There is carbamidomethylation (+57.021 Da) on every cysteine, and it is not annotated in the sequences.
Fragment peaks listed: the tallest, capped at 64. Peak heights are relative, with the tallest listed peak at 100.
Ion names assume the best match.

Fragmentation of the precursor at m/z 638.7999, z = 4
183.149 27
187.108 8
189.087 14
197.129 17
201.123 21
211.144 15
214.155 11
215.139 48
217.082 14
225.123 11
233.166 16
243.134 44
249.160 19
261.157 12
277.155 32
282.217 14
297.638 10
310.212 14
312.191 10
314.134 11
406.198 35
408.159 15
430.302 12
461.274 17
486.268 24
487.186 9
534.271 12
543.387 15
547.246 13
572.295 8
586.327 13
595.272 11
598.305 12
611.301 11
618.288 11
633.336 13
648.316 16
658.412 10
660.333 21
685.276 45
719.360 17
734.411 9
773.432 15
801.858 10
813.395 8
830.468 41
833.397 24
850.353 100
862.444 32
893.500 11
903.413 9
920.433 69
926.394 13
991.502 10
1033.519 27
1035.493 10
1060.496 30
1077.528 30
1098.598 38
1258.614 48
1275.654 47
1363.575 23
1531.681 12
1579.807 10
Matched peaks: nothing assigned
Top hit: no peptide assigned
Precursor neutral mass: 2551.170 Da

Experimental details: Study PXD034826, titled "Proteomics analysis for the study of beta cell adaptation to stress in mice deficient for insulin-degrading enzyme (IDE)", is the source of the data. The material is from Mus musculus. Islets (~100 per mouse) lysed in RIPA, ethanol-precipitated, reduced/alkylated (TCEP/CAA), trypsin digested; nanoLC on 50 cm C18 column, 180 min gradient, Q Exactive Plus, top-10 data-dependent HCD, triplicate injections. The sample: strain: NOD; material: pancreatic islets. Proteins were proteolysed with trypsin. Fragment peaks have been charge-reduced to 1+ wherever their charge could be determined.